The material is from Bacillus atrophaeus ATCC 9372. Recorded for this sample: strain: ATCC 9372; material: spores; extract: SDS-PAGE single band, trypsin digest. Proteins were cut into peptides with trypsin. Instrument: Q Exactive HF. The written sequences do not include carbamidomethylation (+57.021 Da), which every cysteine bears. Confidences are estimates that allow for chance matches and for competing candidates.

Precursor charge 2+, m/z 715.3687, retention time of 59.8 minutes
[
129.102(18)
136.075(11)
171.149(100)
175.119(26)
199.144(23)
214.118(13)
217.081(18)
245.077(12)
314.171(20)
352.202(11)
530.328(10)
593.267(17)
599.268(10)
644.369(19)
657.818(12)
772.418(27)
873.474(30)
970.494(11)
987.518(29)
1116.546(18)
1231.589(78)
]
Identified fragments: [(171.15, "a2"), (1231.59, "y10"), (873.47, "y7"), (987.52, "y8"), (772.42, "y6"), (175.12, "y1"), (199.14, "b2"), (314.17, "b3"), (644.37, "y5"), (217.08, "internal DE-CO"), (1116.55, "y9"), (245.08, "internal DE"), (970.49, "y8-NH3"), (530.33, "y4")]
Rank 1: VVDENTQNELLR
Match probability: 0.99
Mods: none; Formula: C59H100N18O23; Calculated mass: 1428.7209 Da; Precursor error: +1.4 ppm; Backbone bonds with an ion: 8 of 11; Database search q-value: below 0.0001; Protein: YceE (BATR1942_20085, A0ABN3ZM83); Protein positions: 132-143; Organism: Bacillus atrophaeus; Precursor neutral mass: 1428.723 Da